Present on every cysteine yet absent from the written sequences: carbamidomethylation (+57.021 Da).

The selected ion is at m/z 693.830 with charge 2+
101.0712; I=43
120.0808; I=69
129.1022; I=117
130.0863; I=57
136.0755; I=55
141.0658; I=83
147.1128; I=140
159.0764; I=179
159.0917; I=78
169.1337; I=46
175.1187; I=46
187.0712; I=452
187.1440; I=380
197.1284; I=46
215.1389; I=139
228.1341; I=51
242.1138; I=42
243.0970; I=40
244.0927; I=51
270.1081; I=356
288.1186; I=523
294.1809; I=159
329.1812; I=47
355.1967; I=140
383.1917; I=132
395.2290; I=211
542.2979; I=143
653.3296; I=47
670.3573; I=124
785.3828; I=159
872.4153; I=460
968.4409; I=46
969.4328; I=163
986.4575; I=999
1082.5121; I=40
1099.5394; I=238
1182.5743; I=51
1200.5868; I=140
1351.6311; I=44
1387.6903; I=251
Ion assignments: y8 = 986.46 | b3 = 288.12 | y7 = 872.42 | b2 = 187.07 | internal TL-CO = 187.14 | b3-H2O = 270.11 | y9 = 1099.54 | y3 = 395.23 | a2 = 159.08 | y8-NH3 = 969.43 | y6 = 785.38 | y2 = 294.18 | y4 = 542.30 | y10 = 1200.59 | y1 = 147.11 | internal TL = 215.14 | b4-H2O = 383.19 | y5 = 670.36 | y1-H2O = 129.10 | imm(F) = 120.08 | y1-NH3 = 130.09 | y10-H2O = 1182.57 | internal LN = 228.13 | internal DQ = 244.09 | internal TLN = 329.18 | y5-NH3 = 653.33 | internal TL-H2O = 197.13 | y8-H2O = 968.44 | imm(Q) = 101.07 | y9-NH3 = 1082.51
Suggested sequence: GETLNSDQFTFK
Probability: 0.99
Modified residues: none | Explained intensity: 87% | Bonds covered: 10 of 11 | Measured neutral mass: 1385.645 Da | Order not shown by the fragments: G1-E2

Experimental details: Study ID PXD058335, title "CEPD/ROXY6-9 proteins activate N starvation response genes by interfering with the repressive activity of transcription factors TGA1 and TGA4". Sample species: Arabidopsis thaliana. Conditions of this sample: strain: Col-0; material: root; treatment: biotin 150 µM, 1 h; extract: streptavidin pull-down of biotinylated proteins. Proteins were cut into peptides with trypsin. Run on Q Exactive HF. Where isotope peaks gave a fragment's charge, it was converted to its singly charged m/z.